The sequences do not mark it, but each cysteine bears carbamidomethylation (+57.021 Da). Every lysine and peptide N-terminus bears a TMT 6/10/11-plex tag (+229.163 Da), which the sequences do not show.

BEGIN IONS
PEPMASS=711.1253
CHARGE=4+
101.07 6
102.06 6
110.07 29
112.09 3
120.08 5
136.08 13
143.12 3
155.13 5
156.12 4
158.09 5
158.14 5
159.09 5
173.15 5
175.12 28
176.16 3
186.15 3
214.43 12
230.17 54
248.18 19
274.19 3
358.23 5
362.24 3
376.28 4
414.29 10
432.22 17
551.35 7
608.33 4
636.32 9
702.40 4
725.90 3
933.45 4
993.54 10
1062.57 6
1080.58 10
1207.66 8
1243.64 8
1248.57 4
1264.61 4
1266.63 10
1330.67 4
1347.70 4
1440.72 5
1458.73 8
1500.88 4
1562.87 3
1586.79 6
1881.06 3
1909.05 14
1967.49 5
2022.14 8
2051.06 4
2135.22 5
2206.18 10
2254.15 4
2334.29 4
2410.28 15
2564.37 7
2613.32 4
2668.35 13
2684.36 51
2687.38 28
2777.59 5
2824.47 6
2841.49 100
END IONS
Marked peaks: 175.12 -> y1, 432.22 -> y3, 933.45 -> y7, 1248.57 -> y9, 2206.18 -> y13, 358.23 -> b1, 636.32 -> b3, 1909.05 -> b9, 2022.14 -> b10, 2135.22 -> b11, 2410.28 -> b13, 158.09 -> y1-NH3, 608.33 -> a3, 1881.06 -> a9, 2841.49 -> precursor, 101.07 -> imm Q, 102.06 -> imm E, 112.09 -> imm R-NH3, 136.08 -> imm Y, 159.09 -> imm W, 230.17 -> tag ion
Peptide call: QYDNEKKWELICDQER (prob. 99%)
Modified residues: only the fixed ones
Mass error: -0.5 ppm
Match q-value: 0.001
Neutral mass: 2840.472 Da

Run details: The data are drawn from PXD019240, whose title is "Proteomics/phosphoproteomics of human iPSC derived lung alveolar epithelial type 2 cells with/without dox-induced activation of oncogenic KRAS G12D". Sample from Homo sapiens. Recorded for this sample: strain: iPSC line with NKX2-1 GFP and SFTPC tdTomato reporters; material: iPSC-derived alveolar epithelial type 2 cells; genotype: doxycycline-inducible KRAS G12D in AAVS1; extract: whole proteome; tmt mix: doxycycline vs vehicle. The peptides result from digestion with trypsin. These spectra were measured on Q Exactive HF-X. Fragment m/z values are singly charged equivalents where a charge could be assigned, and as recorded otherwise.